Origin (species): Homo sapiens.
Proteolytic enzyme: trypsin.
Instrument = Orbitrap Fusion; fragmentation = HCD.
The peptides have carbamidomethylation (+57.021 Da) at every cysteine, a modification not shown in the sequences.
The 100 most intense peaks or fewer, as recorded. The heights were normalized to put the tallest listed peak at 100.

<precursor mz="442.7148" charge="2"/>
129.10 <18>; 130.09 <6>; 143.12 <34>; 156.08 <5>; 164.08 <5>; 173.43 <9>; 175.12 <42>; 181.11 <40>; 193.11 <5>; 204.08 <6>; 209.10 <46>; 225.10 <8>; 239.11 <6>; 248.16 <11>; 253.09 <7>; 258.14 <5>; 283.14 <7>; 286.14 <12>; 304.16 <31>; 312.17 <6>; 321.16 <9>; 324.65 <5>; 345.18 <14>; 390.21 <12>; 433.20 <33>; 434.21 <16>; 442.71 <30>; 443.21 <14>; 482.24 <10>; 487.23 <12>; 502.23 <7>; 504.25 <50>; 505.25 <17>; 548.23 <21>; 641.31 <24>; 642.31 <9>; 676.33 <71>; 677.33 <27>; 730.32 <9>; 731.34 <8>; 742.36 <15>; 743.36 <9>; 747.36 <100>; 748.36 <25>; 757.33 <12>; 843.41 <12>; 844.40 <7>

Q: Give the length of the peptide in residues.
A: The peptide has 7 residues.

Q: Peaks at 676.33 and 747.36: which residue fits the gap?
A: Gap of 71.03 observed, consistent with residue mass 71.04 for alanine (A).

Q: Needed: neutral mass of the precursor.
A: 883.415 Da, the result of (m/z minus 1.00728) times 2.

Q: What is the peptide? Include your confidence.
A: HAKDEER
Match confidence: very strong

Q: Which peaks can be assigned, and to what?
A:
| m/z | ion |
|---|---|
| 175.12 | y(1) |
| 181.11 | a(2) |
| 209.10 | b(2) |
| 304.16 | y(2) |
| 433.20 | y(3) |
| 434.21 | y(3) 13C |
| 442.71 | precursor(2+) |
| 548.23 | y(4) |
| 676.33 | y(5) |
| 677.33 | y(5) 13C |
| 747.36 | y(6) |
| 748.36 | y(6) 13C |

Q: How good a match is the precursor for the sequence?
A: The calculated m/z is 442.7147, so the error is +0.3 ppm.